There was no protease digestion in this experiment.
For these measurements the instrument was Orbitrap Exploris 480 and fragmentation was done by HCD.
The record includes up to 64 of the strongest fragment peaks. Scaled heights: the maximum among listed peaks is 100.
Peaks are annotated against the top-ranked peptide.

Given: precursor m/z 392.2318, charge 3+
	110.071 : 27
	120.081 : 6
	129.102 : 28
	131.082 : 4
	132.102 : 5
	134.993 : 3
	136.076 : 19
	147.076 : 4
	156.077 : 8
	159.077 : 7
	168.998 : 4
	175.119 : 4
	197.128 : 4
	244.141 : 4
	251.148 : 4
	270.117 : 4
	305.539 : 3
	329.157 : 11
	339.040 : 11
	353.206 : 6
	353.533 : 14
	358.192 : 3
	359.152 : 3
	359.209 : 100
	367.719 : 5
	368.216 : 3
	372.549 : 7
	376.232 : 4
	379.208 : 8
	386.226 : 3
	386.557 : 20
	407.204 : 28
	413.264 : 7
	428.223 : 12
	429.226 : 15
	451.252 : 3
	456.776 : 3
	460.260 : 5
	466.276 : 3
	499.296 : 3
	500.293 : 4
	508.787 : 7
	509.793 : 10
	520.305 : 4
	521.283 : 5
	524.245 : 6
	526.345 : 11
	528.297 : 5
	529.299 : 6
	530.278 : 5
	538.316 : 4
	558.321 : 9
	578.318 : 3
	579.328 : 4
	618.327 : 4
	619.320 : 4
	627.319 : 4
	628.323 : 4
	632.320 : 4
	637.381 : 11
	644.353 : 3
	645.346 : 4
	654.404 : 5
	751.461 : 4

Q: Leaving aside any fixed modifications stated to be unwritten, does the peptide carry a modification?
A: No reportable modification.

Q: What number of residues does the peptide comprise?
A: Residues: 9.

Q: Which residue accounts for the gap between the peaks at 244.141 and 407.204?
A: For a gap of 163.063, the match is tyrosine (Y), with residue mass 163.063.

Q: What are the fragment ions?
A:
y7++ 466.276
y8++ 509.793
b2 244.141
b3 407.204
b5 632.320
b7++ 451.252
b8++ 529.299
y3-NH3 413.264
y4-NH3 526.345
y5-NH3 654.404
y6-NH3 751.461
y6-NH3++ 376.232
b8-H2O++ 520.305
a3 379.208
precursor-H2O+++ 386.226
precursor-NH3+++ 386.557
imm(Y) 136.076

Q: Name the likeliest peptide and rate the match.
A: RSYPQLRRV
Assignment confidence: 99%

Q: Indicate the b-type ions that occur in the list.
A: b2, b3, b5, b7 and b8.

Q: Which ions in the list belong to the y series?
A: y7 and y8.

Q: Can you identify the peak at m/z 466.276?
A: The peak at m/z 466.276 is y7++: the last 7 residues (YPQLRRV), charge 2+.

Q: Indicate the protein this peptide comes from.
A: Annexin A1 (ANXA1, P04083, Homo sapiens), residues 228 to 236.